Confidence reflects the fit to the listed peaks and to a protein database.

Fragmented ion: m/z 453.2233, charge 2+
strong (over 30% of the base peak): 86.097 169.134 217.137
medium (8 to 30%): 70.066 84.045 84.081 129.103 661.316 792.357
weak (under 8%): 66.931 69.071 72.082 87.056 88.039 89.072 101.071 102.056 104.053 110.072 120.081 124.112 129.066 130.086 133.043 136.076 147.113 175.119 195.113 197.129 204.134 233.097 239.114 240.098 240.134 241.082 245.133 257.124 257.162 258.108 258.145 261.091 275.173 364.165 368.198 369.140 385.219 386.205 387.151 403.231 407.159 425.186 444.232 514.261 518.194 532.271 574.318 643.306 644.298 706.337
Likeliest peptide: IMEEQQK
Reliability: 99%
Mods: none
Chemical formula: C37H64N10O14S
Calculated monoisotopic mass: 904.4324 Da
Protein: N-alpha-acetyltransferase 35, NatC auxiliary subunit (Naa35, Q6PHQ8)
Location: 550-556
Species: Mus musculus
Residues the ladder does not order: none
Assigned peaks: E-H2O immonium at 84.045 | K-NH3 immonium at 84.081 | L/I immonium at 86.097 | Q immonium at 101.071 | E immonium at 102.056 | M immonium at 104.053 | y_1-H2O+ at 129.103 | y_1-NH3+ at 130.086 | y_1+ at 147.113 | a_2+ at 217.137 | internal-ME-CO at 233.097 | internal-EQ-H2O at 240.098 | b_2+ at 245.133 | internal-QQ at 257.124 | y_2-H2O+ at 257.162 | internal-EQ at 258.108 | y_2-NH3+ at 258.145 | internal-ME at 261.091 | y_2+ at 275.173 | internal-EEQ-H2O at 369.140 | y_3-H2O+ at 385.219 | y_3-NH3+ at 386.205 | internal-EEQ at 387.151 | y_3+ at 403.231 | y_4-H2O+ at 514.261 | internal-MEEQ at 518.194 | y_4+ at 532.271 | y_5-H2O+ at 643.306 | y_5-NH3+ at 644.298 | y_5+ at 661.316 | y_6+ at 792.357

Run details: The specimen is from Mus musculus. The study asks how Anks3 mediates cilia-dependent polycystin signaling in the kidney. Anks3 was immunoprecipitated from primary kidney cell cultures of an inducible Pkd1 conditional mouse line, with (Pkd1 knockout) or without (wild type) in vitro doxycycline induction, three mice each. The Anks3 interactors and phosphorylation changes were compared by label-free proteomics. Recorded for this sample: strain: Pkd1 flox/flox; Pax8rtTA; TetOCre; material: primary kidney cell culture; extract: anti-Anks3 immunoprecipitate, 75 kDa gel band. Enzyme: trypsin. The mass spectrometer was Q Exactive Plus.